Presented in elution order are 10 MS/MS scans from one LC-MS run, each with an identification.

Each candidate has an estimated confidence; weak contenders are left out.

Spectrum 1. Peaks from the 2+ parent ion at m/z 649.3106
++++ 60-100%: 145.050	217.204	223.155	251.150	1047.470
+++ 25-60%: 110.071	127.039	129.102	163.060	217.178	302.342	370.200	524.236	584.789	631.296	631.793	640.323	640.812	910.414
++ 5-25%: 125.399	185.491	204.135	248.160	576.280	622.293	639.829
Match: HLHSNTSDASTK [90%]
PTMs: none
Precursor error: +0.6 ppm
Intensity explained: 42%
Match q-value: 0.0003
Assigned peaks: 248.16 y2, 910.41 y9, 1047.47 y10, 524.24 y10^2+, 251.15 b2, 129.10 y1-H2O, 370.20 b3-H2O, 223.16 a2, 110.07 imm(H)

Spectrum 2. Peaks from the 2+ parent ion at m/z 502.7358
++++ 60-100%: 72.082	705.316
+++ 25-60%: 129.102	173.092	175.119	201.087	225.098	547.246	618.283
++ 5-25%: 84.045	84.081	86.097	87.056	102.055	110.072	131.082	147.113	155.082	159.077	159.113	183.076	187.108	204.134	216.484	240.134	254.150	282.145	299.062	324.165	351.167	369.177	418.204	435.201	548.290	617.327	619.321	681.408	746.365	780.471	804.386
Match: EAVSAENER [99%]
PTMs: none
Precursor error: -0.0 ppm
Intensity explained: 59%
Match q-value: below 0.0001
Assigned peaks: 175.12 y1, 418.20 y3, 547.25 y4, 618.28 y5, 705.32 y6, 804.39 y7, 201.09 b2, 183.08 b2-H2O, 282.15 b3-H2O, 369.18 b4-H2O, 102.06 a1, 173.09 a2, 131.08 internal SA-CO, 159.08 internal SA, 159.11 internal VS-CO, 187.11 internal VS, 72.08 imm(V), 84.05 imm(E-H2O), 87.06 imm(N)

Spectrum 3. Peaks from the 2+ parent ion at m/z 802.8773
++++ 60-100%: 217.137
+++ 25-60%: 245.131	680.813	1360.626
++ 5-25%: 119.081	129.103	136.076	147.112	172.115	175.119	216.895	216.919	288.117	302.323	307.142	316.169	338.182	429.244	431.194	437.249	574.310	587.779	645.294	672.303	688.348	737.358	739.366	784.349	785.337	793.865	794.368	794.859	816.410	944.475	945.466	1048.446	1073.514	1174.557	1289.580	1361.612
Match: MIADTEQQNHVYR [99%]
PTMs: none
Precursor error: -0.8 ppm
Intensity explained: 76%
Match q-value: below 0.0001
Assigned peaks: 175.12 y1, 338.18 y2, 437.25 y3, 574.31 y4, 688.35 y5, 816.41 y6, 944.48 y7, 1073.51 y8, 1174.56 y9, 587.78 y9^2+, 1289.58 y10, 645.29 y10^2+, 1360.63 y11, 680.81 y11^2+, 737.36 y12^2+, 245.13 b2, 316.17 b3, 431.19 b4, 672.30 y11-NH3^2+, 217.14 a2, 793.87 precursor-H2O^2+, 794.37 precursor-NH3^2+, 288.12 internal ADT, 136.08 imm(Y)

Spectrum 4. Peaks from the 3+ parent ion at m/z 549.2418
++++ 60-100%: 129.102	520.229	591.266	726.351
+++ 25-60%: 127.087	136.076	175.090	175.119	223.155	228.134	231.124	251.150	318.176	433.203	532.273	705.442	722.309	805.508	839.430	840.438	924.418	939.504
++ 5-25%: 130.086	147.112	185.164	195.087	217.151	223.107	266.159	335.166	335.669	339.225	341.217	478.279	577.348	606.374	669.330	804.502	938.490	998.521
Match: AMDKVYSEMAGQC(+57.02)R [90%]
PTMs: carbamidomethylation on C13
Precursor error: -1.4 ppm
Intensity explained: 27%
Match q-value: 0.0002
Protein match: LSU ribosomal protein L18AE (QR46_4148, A0A132NPC7)
Location: 131-144
Assigned peaks: 175.12 y1, 520.23 y4, 591.27 y5, 722.31 y6, 924.42 b8, 175.09 a2, 136.08 imm(Y)

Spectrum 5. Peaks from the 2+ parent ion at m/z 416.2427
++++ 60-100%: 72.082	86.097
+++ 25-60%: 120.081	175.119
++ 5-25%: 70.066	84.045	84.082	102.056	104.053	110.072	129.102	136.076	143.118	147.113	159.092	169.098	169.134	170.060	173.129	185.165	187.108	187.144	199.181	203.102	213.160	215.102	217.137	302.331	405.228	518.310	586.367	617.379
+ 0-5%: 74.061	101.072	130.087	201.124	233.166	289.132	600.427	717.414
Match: VDVIVMR [98%]
PTMs: none
Precursor error: +2.9 ppm
Intensity explained: 50%
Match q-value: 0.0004
Protein match: CCT-theta (QR46_2878, A0A132NSP7)
Location: 537-543
Assigned peaks: 175.12 y1, 405.23 y3, 518.31 y4, 617.38 y5, 215.10 b2, 289.13 y2-NH3, 187.11 a2, 185.17 internal VI-CO, 213.16 internal VI, 72.08 imm(V), 86.10 imm(L/I), 104.05 imm(M)

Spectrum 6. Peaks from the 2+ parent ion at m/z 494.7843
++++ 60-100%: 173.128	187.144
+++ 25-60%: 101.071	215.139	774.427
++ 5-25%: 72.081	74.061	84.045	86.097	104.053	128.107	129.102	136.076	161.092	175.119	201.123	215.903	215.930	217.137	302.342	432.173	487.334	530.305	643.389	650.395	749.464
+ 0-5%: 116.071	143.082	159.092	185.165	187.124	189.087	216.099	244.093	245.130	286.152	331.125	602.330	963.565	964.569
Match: TIMINIQR [99%]
PTMs: none
Precursor error: +0.5 ppm
Intensity explained: 55%
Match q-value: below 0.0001
Protein match: Eukaryotic translation initiation factor 5A (QR46_3766, A0A132NQC6)
Location: 127-134
Assigned peaks: 175.12 y1, 530.31 y4, 643.39 y5, 774.43 y6, 215.14 b2, 286.15 y2-NH3, 74.06 a1, 187.14 a2, 217.14 internal IM-CO, 245.13 internal IM, 84.05 imm(Q-NH3), 86.10 imm(L/I), 101.07 imm(Q), 104.05 imm(M)

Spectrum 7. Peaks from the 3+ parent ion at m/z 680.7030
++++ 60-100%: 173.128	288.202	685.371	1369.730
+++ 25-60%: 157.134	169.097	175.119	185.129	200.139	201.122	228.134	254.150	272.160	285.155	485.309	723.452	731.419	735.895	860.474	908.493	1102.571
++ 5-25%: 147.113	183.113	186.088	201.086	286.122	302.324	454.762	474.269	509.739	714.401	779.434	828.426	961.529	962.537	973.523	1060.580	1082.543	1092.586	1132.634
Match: IASINATPAVEEELKADLR [99%]
PTMs: none
Precursor error: -1.3 ppm
Intensity explained: 62%
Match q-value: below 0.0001
Assigned peaks: 175.12 y1, 288.20 y2, 474.27 y4, 973.52 y8, 1102.57 y9, 1369.73 y12, 685.37 y12^2+, 735.90 y13^2+, 828.43 y15^2+, 185.13 b2, 272.16 b3, 254.15 b3-H2O, 157.13 a2, 169.10 internal PA, 173.13 internal SI-CO, 183.11 internal SI-H2O, 186.09 internal NA, 200.14 internal KA, 201.12 internal SI, 228.13 internal IN

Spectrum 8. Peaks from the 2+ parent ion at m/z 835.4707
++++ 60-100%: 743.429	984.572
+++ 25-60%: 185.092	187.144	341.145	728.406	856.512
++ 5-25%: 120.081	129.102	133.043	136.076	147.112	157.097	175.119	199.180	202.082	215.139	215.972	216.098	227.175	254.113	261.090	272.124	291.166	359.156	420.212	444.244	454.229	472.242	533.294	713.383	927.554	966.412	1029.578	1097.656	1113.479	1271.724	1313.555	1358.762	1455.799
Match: TIPSSSIGALPILESGK [99%]
PTMs: none
Precursor error: -1.8 ppm
Intensity explained: 73%
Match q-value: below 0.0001
Assigned peaks: 147.11 y1, 291.17 y3, 420.21 y4, 533.29 y5, 743.43 y7, 856.51 y8, 927.55 y9, 984.57 y10, 1097.66 y11, 1271.72 y13, 1358.76 y14, 1455.80 y15, 728.41 y15^2+, 215.14 b2, 129.10 y1-H2O, 187.14 a2, 157.10 internal PS-CO, 185.09 internal PS, 199.18 internal IL-CO, 227.18 internal IL, 254.11 internal PSS-H2O, 272.12 internal PSS, 359.16 internal PSSS, 472.24 internal PSSSI

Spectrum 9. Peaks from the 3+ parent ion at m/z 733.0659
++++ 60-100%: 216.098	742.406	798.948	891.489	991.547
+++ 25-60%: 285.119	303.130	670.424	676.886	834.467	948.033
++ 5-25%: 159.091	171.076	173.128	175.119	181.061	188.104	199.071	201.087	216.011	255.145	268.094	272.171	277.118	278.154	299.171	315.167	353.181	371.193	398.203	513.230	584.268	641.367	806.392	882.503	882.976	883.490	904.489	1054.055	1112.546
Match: TNSLNALMASGVRPDATLLPR [99%]
PTMs: none
Precursor error: +3.4 ppm
Intensity explained: 83%
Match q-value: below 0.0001
Protein match: Flagella associated protein (QR46_4140, A0A132NPD3)
Location: 124-144
Assigned peaks: 175.12 y1, 272.17 y2, 670.42 y6, 882.50 y8, 641.37 y12^2+, 676.89 y13^2+, 742.41 y14^2+, 798.95 y15^2+, 834.47 y16^2+, 891.49 y17^2+, 948.03 y18^2+, 991.55 y19^2+, 216.10 b2, 303.13 b3, 255.15 y2-NH3, 882.98 y17-NH3^2+, 199.07 b2-NH3, 285.12 b3-H2O, 398.20 b4-H2O, 513.23 b5-NH3, 584.27 b6-NH3, 188.10 a2, 299.17 internal LNA, 315.17 internal NSL

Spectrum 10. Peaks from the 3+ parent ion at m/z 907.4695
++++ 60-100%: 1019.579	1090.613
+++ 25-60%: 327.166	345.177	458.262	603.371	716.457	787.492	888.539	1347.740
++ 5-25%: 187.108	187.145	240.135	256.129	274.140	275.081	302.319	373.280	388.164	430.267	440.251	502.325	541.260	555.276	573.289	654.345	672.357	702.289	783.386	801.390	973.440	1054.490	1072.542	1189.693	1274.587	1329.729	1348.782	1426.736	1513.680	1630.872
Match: TATAIDVEGDVSDVGTVAMTALTELIK [99%]
PTMs: none
Precursor error: +1.1 ppm
Intensity explained: 77%
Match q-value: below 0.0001
Assigned peaks: 373.28 y3, 187.15 y3^2+, 502.33 y4, 603.37 y5, 716.46 y6, 787.49 y7, 888.54 y8, 1019.58 y9, 1090.61 y10, 1189.69 y11, 274.14 b3, 345.18 b4, 458.26 b5, 573.29 b6, 672.36 b7, 973.44 b10, 1274.59 b13, 1630.87 y16-H2O, 256.13 b3-H2O, 327.17 b4-H2O, 440.25 b5-H2O, 555.28 b6-H2O, 654.35 b7-H2O, 783.39 b8-H2O, 430.27 a5, 187.11 internal VS

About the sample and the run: The sample was sourced from Giardia duodenalis assemblage B. Proteins were subjected to digestion with trypsin. The peptide ions were fragmented by HCD; the mass spectrometer was Q Exactive HF.